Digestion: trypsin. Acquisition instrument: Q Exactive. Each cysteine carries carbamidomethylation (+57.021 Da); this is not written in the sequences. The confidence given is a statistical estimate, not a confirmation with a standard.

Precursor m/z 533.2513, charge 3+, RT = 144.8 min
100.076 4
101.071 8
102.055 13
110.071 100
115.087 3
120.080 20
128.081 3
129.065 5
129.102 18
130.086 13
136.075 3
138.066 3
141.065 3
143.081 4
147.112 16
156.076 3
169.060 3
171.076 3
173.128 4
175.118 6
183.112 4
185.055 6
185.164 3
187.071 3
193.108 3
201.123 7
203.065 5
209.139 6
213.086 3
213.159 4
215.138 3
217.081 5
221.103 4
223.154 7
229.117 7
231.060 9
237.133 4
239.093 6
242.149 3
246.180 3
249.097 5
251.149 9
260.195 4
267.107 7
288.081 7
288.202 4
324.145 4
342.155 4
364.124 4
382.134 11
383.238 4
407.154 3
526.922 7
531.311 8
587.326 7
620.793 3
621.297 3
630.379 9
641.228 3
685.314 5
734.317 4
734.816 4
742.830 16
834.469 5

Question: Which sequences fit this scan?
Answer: IDEHMQEQGFHVK, probability 0.99

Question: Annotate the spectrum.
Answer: 101.071 -> Imm-Q | 102.055 -> Imm-E | 110.071 -> Imm-H | 120.080 -> Imm-F | 129.102 -> y1-H2O | 130.086 -> y1-NH3 | 147.112 -> y1 | 201.123 -> a2 | 209.139 -> int(HV-CO) | 229.117 -> b2 | 237.133 -> int(HV) | 246.180 -> y2 | 249.097 -> int(EH-H2O) | 267.107 -> int(EH) | 342.155 -> int(GFH) | 364.124 -> int(DEH-H2O) | 382.134 -> int(DEH) | 383.238 -> y3 | 587.326 -> y5 | 620.793 -> y10++ | 621.297 -> y10++ isotope | 685.314 -> y11++ | 734.317 -> y12-NH3++ | 734.816 -> y12-NH3++ isotope | 742.830 -> y12++